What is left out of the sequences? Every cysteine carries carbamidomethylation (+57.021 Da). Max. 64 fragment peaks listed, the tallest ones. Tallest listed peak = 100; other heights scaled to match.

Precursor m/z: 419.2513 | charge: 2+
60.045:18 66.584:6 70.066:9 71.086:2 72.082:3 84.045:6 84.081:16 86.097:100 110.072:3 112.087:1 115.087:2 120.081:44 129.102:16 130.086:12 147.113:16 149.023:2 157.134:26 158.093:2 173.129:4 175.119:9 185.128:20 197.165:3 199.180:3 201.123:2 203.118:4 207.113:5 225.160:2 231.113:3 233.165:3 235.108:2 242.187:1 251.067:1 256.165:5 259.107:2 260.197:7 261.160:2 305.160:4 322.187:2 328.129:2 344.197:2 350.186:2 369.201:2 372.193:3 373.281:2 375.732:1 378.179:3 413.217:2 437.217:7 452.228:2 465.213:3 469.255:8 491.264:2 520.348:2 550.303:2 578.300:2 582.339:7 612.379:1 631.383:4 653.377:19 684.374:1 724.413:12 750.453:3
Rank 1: LAALFFR - 0.50; LAAIFFR - 0.50
Leucine and isoleucine cannot be told apart here.
Peaks accounted for (best match):
imm(L/I) 86.10
imm(R-NH3) 112.09
imm(F) 120.08
a2 157.13
y1-NH3 158.09
y1 175.12
b2 185.13
int(LF-CO) 233.17
b3 256.17
int(LF) 261.16
y2-NH3 305.16
y2 322.19
y3-NH3 452.23
y3 469.26
y4 582.34
y5 653.38
y6 724.41

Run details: The sample analysed here came from Myxococcus xanthus DK 1622. Conditions of this sample: strain: DK1622 derivative. Digestion was done with trypsin. The measurements were made on Q Exactive.